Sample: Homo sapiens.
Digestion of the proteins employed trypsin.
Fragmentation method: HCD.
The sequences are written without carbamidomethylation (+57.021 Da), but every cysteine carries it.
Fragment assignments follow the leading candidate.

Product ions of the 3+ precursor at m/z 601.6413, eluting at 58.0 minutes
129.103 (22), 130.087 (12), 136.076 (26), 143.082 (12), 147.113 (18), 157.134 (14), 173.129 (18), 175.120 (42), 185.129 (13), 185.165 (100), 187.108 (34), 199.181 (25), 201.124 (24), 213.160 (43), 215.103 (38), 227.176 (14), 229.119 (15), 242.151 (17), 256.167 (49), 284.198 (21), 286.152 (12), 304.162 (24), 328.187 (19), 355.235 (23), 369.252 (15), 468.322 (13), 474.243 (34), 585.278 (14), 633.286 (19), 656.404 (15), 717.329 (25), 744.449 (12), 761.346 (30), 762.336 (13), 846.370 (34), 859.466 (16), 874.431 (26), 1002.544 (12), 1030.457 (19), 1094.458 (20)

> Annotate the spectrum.
175.12,y(1)
474.24,y(4)
717.33,y(6)
846.37,y(7)
1094.46,y(9)
213.16,b(2)
284.20,b(3)
355.24,b(4)
468.32,b(5)
286.15,y(2)-NH3
585.28,y(5)-NH3
1030.46,y(9)-CH4SO
185.17,a(2)
143.08,internal-AA
157.13,internal-IA-CO
185.13,internal-IA
199.18,internal-LL-CO
227.18,internal-LL
242.15,internal-LQ
256.17,internal-IAA
369.25,internal-IAAL

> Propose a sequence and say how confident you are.
VIAALLQTM[+15.9949]EDQGNQR
Confidence in the match: 0.99
Another precursor seems to contribute: DVLLQVDDER (2+), giving b(2) 215.10, y(2) 304.16, b(3) 328.19, y(5) 633.29, y(6) 761.35, y(7) 874.43